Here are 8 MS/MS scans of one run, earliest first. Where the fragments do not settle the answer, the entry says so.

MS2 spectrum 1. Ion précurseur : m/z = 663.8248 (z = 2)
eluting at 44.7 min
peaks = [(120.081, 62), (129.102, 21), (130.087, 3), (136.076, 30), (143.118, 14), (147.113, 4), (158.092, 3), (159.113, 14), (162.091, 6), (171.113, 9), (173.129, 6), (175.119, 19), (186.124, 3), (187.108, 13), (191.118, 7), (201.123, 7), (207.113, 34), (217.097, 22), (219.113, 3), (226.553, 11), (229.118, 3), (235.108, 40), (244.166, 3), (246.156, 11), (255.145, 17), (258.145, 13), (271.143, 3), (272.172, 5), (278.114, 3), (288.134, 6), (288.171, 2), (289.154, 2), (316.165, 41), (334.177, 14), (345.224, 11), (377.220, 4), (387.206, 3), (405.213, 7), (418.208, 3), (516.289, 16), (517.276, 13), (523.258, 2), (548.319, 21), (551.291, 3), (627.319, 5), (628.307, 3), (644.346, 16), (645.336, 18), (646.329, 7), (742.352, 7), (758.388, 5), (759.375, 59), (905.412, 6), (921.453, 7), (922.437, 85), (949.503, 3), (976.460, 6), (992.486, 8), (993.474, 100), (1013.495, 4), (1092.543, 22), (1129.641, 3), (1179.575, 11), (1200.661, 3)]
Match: FSVAYNQGN(+0.98)VAR, about even; alternatively FSVAYNQ(+0.98)GNVAR, about even; alternatively FSVAYN(+0.98)QGNVAR, less likely
Same sequence; the site is what is uncertain.
Peak assignments (best match): imm F (120.081) | imm Y (136.076) | int(VA-CO) (143.118) | y1-NH3 (158.092) | int(SV-CO) (159.113) | int(VA) (171.113) | y1 (175.119) | int(SV) (187.108) | a2 (207.113) | b2-H2O (217.097) | b2 (235.108) | y2 (246.156) | int(SVA) (258.145) | int(YN) (278.114) | b3-H2O (316.165) | b3 (334.177) | y3 (345.224) | a4 (377.220) | b4-H2O (387.206) | b4 (405.213) | y5 (517.276) | y6-NH3 (628.307) | y6 (645.336) | y7-NH3 (742.352) | y7 (759.375) | y8-NH3 (905.412) | y8 (922.437) | y9 (993.474) | y10 (1092.543) | y11 (1179.575)

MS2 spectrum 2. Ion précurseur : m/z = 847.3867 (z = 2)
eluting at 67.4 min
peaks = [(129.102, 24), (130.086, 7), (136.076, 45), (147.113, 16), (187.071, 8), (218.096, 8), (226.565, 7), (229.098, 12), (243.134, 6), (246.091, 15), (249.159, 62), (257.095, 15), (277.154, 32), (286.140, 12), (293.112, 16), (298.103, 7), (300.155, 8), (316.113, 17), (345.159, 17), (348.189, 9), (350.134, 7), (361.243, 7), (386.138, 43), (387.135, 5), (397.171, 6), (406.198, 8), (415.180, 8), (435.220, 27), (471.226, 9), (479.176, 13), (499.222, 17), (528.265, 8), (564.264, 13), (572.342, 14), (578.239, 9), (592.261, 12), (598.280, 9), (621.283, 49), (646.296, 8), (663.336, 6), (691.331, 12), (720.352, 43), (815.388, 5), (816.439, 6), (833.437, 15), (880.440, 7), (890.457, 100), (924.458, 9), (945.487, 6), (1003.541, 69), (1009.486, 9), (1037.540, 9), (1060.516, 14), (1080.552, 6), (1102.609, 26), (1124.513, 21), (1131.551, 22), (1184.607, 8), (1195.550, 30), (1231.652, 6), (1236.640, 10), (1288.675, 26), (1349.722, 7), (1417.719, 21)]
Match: C(+39.99)LEIADEEDM(+15.99)KTIK, more likely than not
Peak assignments: y1-H2O (129.102) | y1-NH3 (130.086) | y1 (147.113) | a2 (229.098) | b2 (257.095) | y3 (361.243) | b3 (386.138) | a4 (471.226) | b4 (499.222) | y10 2+ (598.280) | parent-CH4SO 2+ (815.388) | y7 (880.440) | y8-CH4SO (945.487) | y8 (1009.486) | y9-CH4SO (1060.516) | y9 (1124.513) | y10-CH4SO (1131.551) | y10 (1195.550)

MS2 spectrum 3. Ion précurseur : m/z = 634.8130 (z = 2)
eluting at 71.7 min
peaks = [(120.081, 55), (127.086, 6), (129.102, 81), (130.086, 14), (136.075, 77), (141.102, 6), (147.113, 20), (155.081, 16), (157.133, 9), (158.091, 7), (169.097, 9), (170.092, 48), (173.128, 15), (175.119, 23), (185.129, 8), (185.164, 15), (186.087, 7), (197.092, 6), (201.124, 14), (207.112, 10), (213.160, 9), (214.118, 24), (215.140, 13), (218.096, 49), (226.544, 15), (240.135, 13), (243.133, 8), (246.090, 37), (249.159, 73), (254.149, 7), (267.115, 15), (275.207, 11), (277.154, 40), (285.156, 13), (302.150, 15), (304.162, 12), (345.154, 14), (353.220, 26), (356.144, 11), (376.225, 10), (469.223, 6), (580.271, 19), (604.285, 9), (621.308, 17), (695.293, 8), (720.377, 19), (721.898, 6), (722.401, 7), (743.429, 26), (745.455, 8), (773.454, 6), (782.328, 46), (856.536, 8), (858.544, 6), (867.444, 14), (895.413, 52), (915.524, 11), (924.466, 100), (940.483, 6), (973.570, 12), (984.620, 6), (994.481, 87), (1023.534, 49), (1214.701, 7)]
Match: NMVGFVW(+3.99)QGAR, highly likely
Peak assignments: imm F (120.081) | y1-NH3 (158.091) | y1 (175.119) | a2 (218.096) | b2 (246.090) | int(VGF) (304.162) | b3 (345.154) | y5-NH3 (604.285) | y5 (621.308) | y6 (720.377) | y7 (867.444) | y8 (924.466) | y9 (1023.534)

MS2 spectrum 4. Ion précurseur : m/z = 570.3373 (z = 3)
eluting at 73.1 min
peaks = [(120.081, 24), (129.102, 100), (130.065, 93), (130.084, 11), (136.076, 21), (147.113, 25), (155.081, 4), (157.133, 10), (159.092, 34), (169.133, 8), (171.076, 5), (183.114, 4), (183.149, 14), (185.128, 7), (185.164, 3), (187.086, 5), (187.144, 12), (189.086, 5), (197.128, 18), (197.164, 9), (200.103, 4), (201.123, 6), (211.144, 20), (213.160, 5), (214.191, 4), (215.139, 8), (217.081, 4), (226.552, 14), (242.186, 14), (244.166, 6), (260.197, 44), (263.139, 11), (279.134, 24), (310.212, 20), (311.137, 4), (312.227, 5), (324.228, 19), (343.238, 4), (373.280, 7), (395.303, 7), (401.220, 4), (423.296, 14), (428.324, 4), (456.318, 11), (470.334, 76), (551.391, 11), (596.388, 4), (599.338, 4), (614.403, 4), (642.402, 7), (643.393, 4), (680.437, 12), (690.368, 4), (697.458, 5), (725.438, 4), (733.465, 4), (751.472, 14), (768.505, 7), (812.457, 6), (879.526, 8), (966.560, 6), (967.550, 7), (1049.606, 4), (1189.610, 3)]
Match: KITIWTSE(-18.01)AQVPILK, about even; alternatively KITIWTS(-18.01)EAQVPILK, less likely; alternatively KITIWT(-18.01)SEAQVPILK, less likely
Same sequence; the site is what is uncertain.
Peak assignments (best match): y1-H2O (129.102) | y1-NH3 (130.084) | y1 (147.113) | imm W (159.092) | y3 2+ (187.144) | a2 (214.191) | b2 (242.186) | y2 (260.197) | int(VPI) (310.212) | int(E(-18.01)AQ) (311.137) | int(PIL) (324.228) | y3 (373.280) | int(TIW) (401.220) | int(VPIL) (423.296) | a4 (428.324) | b4 (456.318) | y4 (470.334) | a5 (614.403) | b5 (642.402) | y6-NH3 (680.437) | y6 (697.458) | b6-H2O (725.438) | y7-NH3 (751.472) | y8 (879.526) | y9 (966.560) | y10-H2O (1049.606)

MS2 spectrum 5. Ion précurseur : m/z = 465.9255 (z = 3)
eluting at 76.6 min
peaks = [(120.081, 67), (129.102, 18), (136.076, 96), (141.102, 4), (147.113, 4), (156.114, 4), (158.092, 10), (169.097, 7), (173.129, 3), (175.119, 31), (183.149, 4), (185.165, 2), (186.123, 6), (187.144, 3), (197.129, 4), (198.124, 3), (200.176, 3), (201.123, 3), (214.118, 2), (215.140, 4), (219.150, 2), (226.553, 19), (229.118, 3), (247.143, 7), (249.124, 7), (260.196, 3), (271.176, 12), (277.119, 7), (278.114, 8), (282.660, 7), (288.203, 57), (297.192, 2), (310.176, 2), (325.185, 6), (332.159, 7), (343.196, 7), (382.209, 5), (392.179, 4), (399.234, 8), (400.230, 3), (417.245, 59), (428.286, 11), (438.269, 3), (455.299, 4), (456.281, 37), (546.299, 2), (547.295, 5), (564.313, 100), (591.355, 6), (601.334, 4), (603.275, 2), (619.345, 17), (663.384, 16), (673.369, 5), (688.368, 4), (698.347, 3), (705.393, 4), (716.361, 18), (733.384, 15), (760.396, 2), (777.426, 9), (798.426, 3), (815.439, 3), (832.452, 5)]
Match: KVN(+0.98)IYNVFELR, almost certain
Peak assignments: imm F (120.081) | imm Y (136.076) | y1-NH3 (158.092) | y1 (175.119) | int(NV-CO) (186.123) | a2 (200.176) | int(N(+0.98)I-CO) (201.123) | int(NV) (214.118) | int(VF-CO) (219.150) | int(N(+0.98)I) (229.118) | int(VF) (247.143) | int(FE-CO) (249.124) | y2-NH3 (271.176) | int(FE) (277.119) | int(YN) (278.114) | y4 2+ (282.660) | y2 (288.203) | b5 2+ (310.176) | b3-H2O (325.185) | b3 (343.196) | int(N(+0.98)IY) (392.179) | y3-H2O (399.234) | y3 (417.245) | a4 (428.286) | b4-H2O (438.269) | b4 (456.281) | y4-H2O (546.299) | y4 (564.313) | b5-H2O (601.334) | b5 (619.345) | y5 (663.384) | a6 (705.393) | b6-NH3 (716.361) | b6 (733.384) | y6-NH3 (760.396) | y6 (777.426) | b7 (832.452)

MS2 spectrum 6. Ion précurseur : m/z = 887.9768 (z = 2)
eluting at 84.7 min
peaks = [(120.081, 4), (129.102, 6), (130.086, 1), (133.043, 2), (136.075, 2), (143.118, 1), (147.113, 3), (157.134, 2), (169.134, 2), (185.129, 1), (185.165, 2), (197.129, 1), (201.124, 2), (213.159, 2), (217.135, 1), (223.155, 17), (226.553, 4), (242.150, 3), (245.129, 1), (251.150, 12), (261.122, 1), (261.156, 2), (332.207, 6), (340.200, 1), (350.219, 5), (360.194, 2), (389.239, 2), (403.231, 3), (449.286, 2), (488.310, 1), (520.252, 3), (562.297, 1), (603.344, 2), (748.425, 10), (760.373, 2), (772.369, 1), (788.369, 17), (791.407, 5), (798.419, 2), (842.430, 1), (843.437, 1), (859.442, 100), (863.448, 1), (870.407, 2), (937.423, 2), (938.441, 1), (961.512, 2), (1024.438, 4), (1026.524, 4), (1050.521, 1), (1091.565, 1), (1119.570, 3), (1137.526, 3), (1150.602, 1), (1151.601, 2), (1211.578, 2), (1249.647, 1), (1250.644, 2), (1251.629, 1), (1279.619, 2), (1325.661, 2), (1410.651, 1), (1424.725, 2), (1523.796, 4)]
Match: HIVVSFDIDPYVLEK at M+1, almost certain
Peak assignments: imm F (120.081) | y1-H2O (129.102) | y1-NH3 (130.086) | imm Y (136.075) | y1 (147.113) | a2 (223.155) | b2 (251.150) | b3-H2O (332.207) | b3 (350.219) | int(PYV) (360.194) | y3 (389.239) | b4 (449.286) | y4 (488.310) | b10 2+ (562.297) | y6 (748.425) | b7 (798.419) | y7 (863.448) | b9 (1026.524) | y9 (1091.565) | y11 (1325.661) | y12 (1424.725) | y13 (1523.796)

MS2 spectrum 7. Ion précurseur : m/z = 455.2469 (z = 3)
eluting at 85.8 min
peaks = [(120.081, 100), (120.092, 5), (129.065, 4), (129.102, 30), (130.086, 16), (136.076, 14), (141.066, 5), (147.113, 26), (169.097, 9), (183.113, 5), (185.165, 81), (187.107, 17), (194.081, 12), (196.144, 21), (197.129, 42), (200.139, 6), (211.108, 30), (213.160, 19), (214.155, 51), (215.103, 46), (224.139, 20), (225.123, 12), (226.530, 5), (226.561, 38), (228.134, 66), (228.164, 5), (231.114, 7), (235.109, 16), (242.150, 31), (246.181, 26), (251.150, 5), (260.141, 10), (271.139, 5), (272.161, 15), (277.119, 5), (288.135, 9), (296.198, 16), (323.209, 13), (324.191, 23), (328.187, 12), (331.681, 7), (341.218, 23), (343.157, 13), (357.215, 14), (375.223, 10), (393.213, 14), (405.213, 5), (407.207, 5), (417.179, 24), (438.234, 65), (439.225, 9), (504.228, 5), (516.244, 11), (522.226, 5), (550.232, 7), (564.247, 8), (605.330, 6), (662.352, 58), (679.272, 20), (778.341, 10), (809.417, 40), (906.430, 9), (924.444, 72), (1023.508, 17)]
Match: VQLVDFGT(-18.01)FEVK, highly likely; alternatively VQLVDFGTFE(-18.01)VK, less likely
Same sequence; the site is what is uncertain.
Peak assignments (best match): imm F (120.081) | y1-H2O (129.102) | y1-NH3 (130.086) | int(GT(-18.01)) (141.066) | y1 (147.113) | int(LV-CO) (185.165) | int(VD-CO) (187.107) | a2 (200.139) | b2-NH3 (211.108) | int(LV) (213.160) | int(QL-CO) (214.155) | int(VD) (215.103) | b2 (228.134) | int(T(-18.01)F) (231.114) | int(QL) (242.150) | y2 (246.181) | int(FE) (277.119) | int(FGT(-18.01)) (288.135) | b3-H2O (323.209) | b3-NH3 (324.191) | int(LVD) (328.187) | y6 2+ (331.681) | b3 (341.218) | y3-H2O (357.215) | y3 (375.223) | y7 2+ (405.213) | int(GT(-18.01)FE) (417.179) | y5 (605.330) | y6 (662.352) | y7 (809.417) | y8-H2O (906.430) | y8 (924.444) | y9 (1023.508)

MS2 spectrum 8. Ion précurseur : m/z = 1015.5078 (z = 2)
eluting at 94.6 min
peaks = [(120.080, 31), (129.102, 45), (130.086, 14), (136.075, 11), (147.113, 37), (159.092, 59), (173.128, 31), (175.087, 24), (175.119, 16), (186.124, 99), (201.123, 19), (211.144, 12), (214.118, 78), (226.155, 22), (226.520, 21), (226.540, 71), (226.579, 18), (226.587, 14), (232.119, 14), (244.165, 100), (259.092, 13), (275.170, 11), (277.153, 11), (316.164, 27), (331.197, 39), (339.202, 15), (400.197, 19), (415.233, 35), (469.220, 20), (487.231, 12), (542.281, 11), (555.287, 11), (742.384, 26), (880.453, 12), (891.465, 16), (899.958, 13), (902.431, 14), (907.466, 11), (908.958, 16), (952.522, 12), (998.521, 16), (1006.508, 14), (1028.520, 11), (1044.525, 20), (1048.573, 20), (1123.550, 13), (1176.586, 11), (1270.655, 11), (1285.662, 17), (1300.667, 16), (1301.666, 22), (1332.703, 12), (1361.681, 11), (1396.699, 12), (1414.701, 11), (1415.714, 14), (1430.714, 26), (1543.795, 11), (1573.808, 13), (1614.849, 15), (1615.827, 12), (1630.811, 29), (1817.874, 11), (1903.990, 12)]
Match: NVWSIEGSLHFW(+15.99)NLSPK, more likely than not
Peak assignments: imm F (120.080) | y1-H2O (129.102) | y1-NH3 (130.086) | y1 (147.113) | imm W (159.092) | int(SI-CO) (173.128) | a2 (186.124) | int(SI) (201.123) | b2 (214.118) | y2-H2O (226.155) | y2 (244.165) | y3 (331.197) | b3 (400.197) | b4-H2O (469.220) | b4 (487.231) | y6-H2O (742.384) | y15-H2O 2+ (899.958) | y7 (907.466) | y15 2+ (908.958) | parent-H2O 2+ (1006.508) | y8 (1044.525) | b10 (1123.550) | y11 (1301.666) | y12 (1430.714) | y13 (1543.795) | y14 (1630.811)

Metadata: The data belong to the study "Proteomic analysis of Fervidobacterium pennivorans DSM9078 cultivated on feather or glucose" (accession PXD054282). Taxon: Fervidobacterium pennivorans DSM 9078. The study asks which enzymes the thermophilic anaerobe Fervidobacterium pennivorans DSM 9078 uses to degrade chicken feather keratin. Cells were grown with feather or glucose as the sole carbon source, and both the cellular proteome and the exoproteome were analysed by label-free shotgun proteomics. Sample conditions: strain: DSM 9078; genome: CP003260. Digestion of the proteins employed trypsin. What were the spectra measured on? Orbitrap Exploris 480.